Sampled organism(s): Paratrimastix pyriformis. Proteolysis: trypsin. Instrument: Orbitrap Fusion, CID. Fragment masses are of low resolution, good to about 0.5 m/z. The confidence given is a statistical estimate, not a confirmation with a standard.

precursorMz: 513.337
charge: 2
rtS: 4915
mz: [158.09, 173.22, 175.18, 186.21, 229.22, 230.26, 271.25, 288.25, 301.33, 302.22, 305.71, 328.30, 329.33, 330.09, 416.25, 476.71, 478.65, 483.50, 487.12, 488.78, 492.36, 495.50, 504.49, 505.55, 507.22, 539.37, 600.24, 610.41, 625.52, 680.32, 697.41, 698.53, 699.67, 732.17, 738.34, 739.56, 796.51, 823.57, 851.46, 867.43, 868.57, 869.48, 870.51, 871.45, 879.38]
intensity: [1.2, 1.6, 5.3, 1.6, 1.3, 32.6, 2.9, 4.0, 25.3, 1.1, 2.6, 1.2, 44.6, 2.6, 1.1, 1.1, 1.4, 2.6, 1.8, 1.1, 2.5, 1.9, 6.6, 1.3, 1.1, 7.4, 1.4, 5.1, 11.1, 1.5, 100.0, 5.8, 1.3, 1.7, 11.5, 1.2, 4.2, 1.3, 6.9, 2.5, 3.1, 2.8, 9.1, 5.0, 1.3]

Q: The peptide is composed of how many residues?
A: 7 residues in total.

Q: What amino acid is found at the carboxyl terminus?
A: Arginine, symbol R.

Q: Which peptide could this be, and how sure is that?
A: [TMT6plex]-VPIAQLR
ID confidence: firm, 99%

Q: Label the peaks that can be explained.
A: 175.18 = y1, 288.25 = y2, 697.41 = y6, 329.33 = b1, 539.37 = b3, 610.41 = b4, 738.34 = b5, 851.46 = b6, 271.25 = y2-NH3, 301.33 = a1, 504.49 = parent-H2O++, 698.53 = y6 iso1

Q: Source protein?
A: E3 ubiquitin-protein ligase (PAPYR_5673, A0ABQ8UGX6), residues 692 to 698.

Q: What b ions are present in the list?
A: b1, b3, b4, b5 and b6.

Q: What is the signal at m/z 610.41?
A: The ion b4 gives the peak at m/z 610.41; it corresponds to the first 4 residues (VPIA), charge 1+.

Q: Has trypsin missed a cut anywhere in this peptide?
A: Missed cleavages: none.